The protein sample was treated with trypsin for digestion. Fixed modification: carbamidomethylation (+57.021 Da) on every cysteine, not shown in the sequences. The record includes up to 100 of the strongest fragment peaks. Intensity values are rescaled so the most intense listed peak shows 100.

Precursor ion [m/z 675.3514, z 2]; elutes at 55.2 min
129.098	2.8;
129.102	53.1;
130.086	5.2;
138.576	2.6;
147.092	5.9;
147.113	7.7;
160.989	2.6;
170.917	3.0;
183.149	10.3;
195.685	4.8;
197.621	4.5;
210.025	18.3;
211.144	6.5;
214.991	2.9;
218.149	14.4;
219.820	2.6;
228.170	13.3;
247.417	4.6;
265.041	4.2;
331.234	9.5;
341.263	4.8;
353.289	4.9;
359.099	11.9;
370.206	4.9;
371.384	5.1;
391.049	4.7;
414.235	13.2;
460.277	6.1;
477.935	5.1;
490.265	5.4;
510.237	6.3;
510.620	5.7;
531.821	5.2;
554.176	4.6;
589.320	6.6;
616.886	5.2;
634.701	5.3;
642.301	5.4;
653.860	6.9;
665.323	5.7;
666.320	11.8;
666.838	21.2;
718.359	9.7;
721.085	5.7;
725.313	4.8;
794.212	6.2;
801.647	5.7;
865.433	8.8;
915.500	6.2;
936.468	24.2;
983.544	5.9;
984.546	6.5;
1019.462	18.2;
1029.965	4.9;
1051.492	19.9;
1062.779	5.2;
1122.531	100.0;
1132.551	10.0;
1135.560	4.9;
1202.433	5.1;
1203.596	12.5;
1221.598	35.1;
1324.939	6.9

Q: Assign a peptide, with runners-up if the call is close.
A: KVADAFEEELAK [99%]

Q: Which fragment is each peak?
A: 147.113 [y1+]; 218.149 [y2+]; 331.234 [y3+]; 460.277 [y4+]; 589.320 [y5+]; 718.359 [y6+]; 865.433 [y7+]; 936.468 [y8+]; 1051.492 [y9+]; 1122.531 [y10+]; 1221.598 [y11+]; 228.170 [b2+]; 414.235 [b4+]; 1019.462 [b9+]; 510.237 [b9++]; 1132.551 [b10+]; 1203.596 [b11+]; 129.102 [y1-H2O+]; 130.086 [y1-NH3+]; 211.144 [b2-NH3+]; 666.838 [prec-NH3++]